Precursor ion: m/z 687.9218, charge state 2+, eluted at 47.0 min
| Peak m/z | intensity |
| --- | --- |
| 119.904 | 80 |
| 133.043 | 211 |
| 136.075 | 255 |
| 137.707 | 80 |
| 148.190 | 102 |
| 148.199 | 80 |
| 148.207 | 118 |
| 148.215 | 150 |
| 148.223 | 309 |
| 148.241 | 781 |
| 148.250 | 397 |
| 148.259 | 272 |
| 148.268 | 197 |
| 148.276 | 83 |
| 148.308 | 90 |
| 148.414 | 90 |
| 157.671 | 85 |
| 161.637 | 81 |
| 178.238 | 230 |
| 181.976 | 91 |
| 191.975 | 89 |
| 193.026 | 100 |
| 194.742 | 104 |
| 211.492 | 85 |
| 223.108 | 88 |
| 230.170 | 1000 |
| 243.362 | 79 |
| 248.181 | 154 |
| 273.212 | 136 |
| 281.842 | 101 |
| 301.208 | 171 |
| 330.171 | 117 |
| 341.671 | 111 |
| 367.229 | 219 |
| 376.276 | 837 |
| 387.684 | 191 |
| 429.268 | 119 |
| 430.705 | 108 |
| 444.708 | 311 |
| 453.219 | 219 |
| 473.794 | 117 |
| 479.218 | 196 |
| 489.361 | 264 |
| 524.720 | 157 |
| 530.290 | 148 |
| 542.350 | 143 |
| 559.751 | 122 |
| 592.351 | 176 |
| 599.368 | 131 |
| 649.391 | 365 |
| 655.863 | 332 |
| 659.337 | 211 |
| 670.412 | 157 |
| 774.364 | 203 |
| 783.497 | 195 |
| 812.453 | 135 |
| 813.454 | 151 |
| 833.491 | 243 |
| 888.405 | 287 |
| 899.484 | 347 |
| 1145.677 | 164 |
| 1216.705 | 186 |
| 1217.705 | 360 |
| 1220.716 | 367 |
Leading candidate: [TMT6plex]-AQLGAISEK[TMT6plex] (firm, 99%)
Modifications: a TMT 6/10/11-plex tag on the N-terminus and a TMT 6/10/11-plex tag on K9
Molecular formula: C55[13C]8H109N13[15N]2O18
Mass error: +0.5 ppm
Intensity explained: 26%
Bond coverage: 7 of 8
Residues whose order the peaks leave open: S7-E8
Labelled peaks: 230.170 whole tag, 376.276 y_1, 833.491 y_6, 783.497 b_6, 592.351 y_3, 301.208 b_1, 670.412 b_5, 542.350 b_3, 273.212 a_1, 599.368 b_4, 429.268 b_2, 473.794 y_7^2+

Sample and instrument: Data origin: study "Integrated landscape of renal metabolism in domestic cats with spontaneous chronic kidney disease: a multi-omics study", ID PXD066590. The analysed material came from Felis catus. Proteolytic enzyme: trypsin. MS used: Orbitrap Fusion Lumos.